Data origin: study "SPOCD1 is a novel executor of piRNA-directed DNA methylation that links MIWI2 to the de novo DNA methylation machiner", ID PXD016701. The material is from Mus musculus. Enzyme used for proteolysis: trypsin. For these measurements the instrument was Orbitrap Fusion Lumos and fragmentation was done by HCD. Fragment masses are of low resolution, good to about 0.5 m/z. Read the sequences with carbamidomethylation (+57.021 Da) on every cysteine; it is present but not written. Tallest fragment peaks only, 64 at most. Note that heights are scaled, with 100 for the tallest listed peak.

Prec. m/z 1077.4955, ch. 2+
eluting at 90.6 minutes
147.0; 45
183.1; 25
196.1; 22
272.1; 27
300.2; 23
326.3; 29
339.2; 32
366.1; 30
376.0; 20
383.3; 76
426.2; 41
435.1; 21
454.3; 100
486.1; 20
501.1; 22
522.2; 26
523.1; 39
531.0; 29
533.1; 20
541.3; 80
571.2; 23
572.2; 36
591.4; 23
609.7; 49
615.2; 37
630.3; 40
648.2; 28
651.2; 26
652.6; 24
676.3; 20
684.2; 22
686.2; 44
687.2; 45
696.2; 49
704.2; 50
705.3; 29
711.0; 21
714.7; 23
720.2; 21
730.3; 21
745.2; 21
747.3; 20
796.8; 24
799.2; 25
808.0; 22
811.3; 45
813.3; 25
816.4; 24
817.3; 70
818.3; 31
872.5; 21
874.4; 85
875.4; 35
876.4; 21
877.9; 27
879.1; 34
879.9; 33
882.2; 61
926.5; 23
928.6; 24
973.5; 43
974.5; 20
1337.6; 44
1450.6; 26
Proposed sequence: DPLGASYLGVPSDADSSSSSNK, 99%
Mods: none | Molecular formula: C89H140N24O38 | Calculated monoisotopic mass: 2152.9760 Da | Precursor error: +0.2 ppm | Intensity explained: 52%
Marked peaks:
b5 454.3
b9 874.4
b6 541.3
b4 383.3
b8 817.3
y9 882.2
b7 704.2
y7 696.2
y1 147.0
y8 811.3
b7-H2O 686.2
y14 1337.6
b10 973.5
a5 426.2
b6-H2O 523.1
b9 isotope 875.4
b8 isotope 818.3
b3 326.3
b7 isotope 705.3
y5 522.2
y15 1450.6
y12++ 591.4
y4 435.1
b10 isotope 974.5
a7 676.3